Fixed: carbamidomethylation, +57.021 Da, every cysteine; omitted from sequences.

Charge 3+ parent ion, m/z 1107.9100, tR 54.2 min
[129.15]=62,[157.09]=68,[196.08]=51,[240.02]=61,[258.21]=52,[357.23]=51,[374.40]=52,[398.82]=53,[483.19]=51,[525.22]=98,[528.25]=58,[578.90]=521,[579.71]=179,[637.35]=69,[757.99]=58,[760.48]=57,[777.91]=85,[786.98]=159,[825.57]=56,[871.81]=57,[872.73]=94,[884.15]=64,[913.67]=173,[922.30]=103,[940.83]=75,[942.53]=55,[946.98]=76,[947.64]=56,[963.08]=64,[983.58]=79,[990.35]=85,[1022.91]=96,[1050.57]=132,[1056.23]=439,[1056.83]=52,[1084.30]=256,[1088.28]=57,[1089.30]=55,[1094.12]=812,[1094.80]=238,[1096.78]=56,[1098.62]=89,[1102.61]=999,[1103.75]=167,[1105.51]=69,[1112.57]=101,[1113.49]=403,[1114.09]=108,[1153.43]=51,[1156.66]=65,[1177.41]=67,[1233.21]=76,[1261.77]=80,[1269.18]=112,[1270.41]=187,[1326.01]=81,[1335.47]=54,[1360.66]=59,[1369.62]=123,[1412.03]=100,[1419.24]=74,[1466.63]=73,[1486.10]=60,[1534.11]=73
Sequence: [Carbamyl]-LTVQTAQGQKGPQVTAVNSVDTSTAEAAPPRR (0.35)
Neutral mass: 3320.708 Da
Peak assignments:
y(31)+++	1056.23
y(21)++	1084.30
y(25)++	1269.18
y(18)++	922.30
y(22)++	1112.57
y(4)+	525.22
b(10)+	1098.62
y(28)++	1419.24
y(11)+	1156.66
a(1)+	129.15
y(10)++	528.25
a(9)+	942.53
y(7)++	398.82
b(2)+	258.21
b(3)+	357.23

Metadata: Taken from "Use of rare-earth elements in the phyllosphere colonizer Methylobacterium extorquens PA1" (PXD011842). The biological source of the sample is Methylorubrum extorquens PA1. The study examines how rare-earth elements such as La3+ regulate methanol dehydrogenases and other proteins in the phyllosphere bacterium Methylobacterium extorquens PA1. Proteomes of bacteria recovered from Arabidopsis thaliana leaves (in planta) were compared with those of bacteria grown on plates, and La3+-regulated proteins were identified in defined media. For digestion, trypsin was used. The instrument was Orbitrap Fusion, and the fragmentation method was HCD. Fragments were measured at unit resolution, so match them within 0.5 m/z.